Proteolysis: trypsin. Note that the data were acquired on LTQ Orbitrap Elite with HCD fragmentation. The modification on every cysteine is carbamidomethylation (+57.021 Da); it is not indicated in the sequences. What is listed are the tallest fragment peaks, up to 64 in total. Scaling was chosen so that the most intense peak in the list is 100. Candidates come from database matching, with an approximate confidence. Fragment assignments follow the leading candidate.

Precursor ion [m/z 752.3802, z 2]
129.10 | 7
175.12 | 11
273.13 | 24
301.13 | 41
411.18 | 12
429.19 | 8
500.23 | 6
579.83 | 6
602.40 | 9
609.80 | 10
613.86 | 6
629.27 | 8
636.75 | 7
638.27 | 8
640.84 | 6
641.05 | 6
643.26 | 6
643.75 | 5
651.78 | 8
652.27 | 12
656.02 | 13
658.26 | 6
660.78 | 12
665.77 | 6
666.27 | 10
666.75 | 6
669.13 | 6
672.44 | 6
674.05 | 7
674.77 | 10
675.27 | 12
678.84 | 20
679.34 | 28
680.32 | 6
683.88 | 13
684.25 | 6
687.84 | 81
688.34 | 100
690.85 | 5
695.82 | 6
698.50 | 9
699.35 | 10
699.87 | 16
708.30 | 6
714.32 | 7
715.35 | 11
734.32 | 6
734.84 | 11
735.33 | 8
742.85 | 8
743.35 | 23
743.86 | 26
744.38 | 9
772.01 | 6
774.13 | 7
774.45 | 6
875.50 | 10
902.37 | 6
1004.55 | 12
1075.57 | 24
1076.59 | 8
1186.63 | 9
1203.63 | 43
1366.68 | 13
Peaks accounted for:
y1 +R	175.12
y5	602.40
y7 +GD	774.45
y8 +T	875.50
y9 +E	1004.55
y10 +A	1075.57
y11 +Q	1203.63
y12 +Y	1366.68
b2 +HY	301.13
b3 +Q	429.19
b4 +A	500.23
b5 +E	629.27
b8 +TGD	902.37
y11-NH3	1186.63
b3-H2O	411.18
a2	273.13
parent-NH3^2+	743.86
What it could be:
- HYQAETGDKVTVR | very high, 99%
Formula: C64H102N20O22 | Calculated mass: 1502.7478 Da | Precursor mass error: -1.3 ppm | Explained intensity: 31% | Cleavages seen: 8 of 12 | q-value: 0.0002 | Observed mass: 1502.746 Da | Order not fixed by the main ion series: G7-D8, K9-V12